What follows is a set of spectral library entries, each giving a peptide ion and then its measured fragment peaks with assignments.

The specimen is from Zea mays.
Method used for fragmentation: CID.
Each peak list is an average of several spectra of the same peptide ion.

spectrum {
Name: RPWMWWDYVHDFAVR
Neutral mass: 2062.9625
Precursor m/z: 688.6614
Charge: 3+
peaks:
372.69/10.6 y6²⁺
422.22/23.8 y7²⁺
472.22/10.7 b6²⁺
472.72/11.6 b6²⁺ iso1
492.29/25.5 y4
503.75/38.2 y8²⁺
517.24/11.2
530.23/15.1
571.27/24.3 b4
572.26/11.8
597.26/11.4
607.31/54.8 y5
611.76/11.8
654.82/8.8
661.29/13.8
669.31/11.9
682.65/20.9 prec-H2O³⁺
682.98/38.9 prec-NH3³⁺
690.76/9.9
729.32/30.7 b10²⁺
744.37/100.0 y6
746.35/13.1
747.83/9.9
757.34/26.1 b5
783.01/12.3
786.83/20.4 b11²⁺
789.80/9.6
793.37/10.4
843.44/36.3 y7
844.43/13.9
861.44/9.9
904.88/10.5
935.35/9.0
944.45/14.7
945.44/19.9
1058.45/31.4 b7
1059.46/62.5
1059.54/9.1
1195.53/9.4
1221.52/28.9 b8
}
Conf.: secure